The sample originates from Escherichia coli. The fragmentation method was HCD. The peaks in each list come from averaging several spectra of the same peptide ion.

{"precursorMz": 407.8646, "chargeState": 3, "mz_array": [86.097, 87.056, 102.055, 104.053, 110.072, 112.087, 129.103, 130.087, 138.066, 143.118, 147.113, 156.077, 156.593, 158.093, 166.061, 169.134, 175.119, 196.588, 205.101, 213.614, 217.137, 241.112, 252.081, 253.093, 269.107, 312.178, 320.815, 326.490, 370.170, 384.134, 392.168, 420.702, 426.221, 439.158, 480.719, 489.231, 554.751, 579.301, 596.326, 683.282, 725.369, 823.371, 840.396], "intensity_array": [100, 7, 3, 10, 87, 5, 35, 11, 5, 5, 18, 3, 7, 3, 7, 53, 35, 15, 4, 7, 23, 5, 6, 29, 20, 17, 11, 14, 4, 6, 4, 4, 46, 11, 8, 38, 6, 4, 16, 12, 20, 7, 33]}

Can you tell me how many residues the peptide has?
A total of 10 residues.

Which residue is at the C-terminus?
That is arginine (R).

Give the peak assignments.
* 175.119 = y1 +R
* 312.178 = y2 +H
* 156.593 = y2^2
* 426.221 = y3 +N
* 213.614 = y3^2
* 596.326 = y5 +GI
* 725.369 = y6 +E
* 840.396 = y7 +D
* 420.702 = y7^2
* 489.231 = y8^2 +H
* 326.490 = y8^3
* 554.751 = y9^2 +M
* 370.170 = y9^3
* 683.282 = b6
* 158.093 = y1-17
* 205.101 = y3-17^2
* 579.301 = y5-17
* 823.371 = y7-17
* 480.719 = y8-17^2
* 217.137 = a2
* 241.112 = internal-MH-28
* 253.093 = internal-HD
* 269.107 = internal-MH
* 384.134 = internal-MHD
* 439.158 = internal-HDEG
* 86.097 = immonium L/I
* 87.056 = immonium N
* 102.055 = immonium E
* 104.053 = immonium M
* 110.072 = immonium H
* 112.087 = immonium R-17

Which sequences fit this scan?
LMHDEGINHR [very strong, 99%]